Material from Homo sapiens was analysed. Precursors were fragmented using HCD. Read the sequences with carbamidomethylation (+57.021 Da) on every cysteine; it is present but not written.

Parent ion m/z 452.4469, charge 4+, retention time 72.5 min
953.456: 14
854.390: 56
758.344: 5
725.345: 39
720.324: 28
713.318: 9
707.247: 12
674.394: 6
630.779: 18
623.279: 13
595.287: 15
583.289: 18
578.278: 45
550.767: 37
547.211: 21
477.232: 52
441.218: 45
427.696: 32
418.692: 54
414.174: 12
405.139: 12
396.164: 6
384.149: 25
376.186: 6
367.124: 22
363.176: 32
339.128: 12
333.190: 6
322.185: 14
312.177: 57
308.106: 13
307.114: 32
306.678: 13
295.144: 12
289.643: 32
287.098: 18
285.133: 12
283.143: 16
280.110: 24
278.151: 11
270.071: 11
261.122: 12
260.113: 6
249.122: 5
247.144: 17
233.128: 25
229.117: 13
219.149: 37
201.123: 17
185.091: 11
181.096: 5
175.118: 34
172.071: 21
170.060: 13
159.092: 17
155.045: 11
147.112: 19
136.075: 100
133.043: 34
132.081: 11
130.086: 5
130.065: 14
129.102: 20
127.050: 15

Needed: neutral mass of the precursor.
1805.758 Da, obtained as 4 × (m/z − 1.00728).

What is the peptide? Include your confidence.
GNDPYCFVEFHEHR, probability 99%

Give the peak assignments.
y1 = 175.118, y2 = 312.177, y3 = 441.218, y4 = 578.278, y4^2 = 289.643, y5 = 725.345, y5^2 = 363.176, y6 = 854.390, y6^2 = 427.696, y7 = 953.456, y7^2 = 477.232, y8^2 = 550.767, y9^2 = 630.779, b2 = 172.071, b3 = 287.098, b4 = 384.149, b5 = 547.211, b6 = 707.247, y6-H2O^2 = 418.692, b2-NH3 = 155.045, b3-NH3 = 270.071, b4-NH3 = 367.124, internal VE-CO = 201.123, internal FV-CO = 219.149, internal VE = 229.117, internal PY-CO = 233.128, internal FV = 247.144, internal PY = 261.122, internal CF-CO = 280.110, internal FH = 285.133, internal CF = 308.106, internal FVE = 376.186, internal EFH-H2O = 396.164, internal EFH = 414.174, imm. C(cam) = 133.043, imm. Y = 136.075

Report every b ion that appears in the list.
b2, b3, b4, b5 and b6.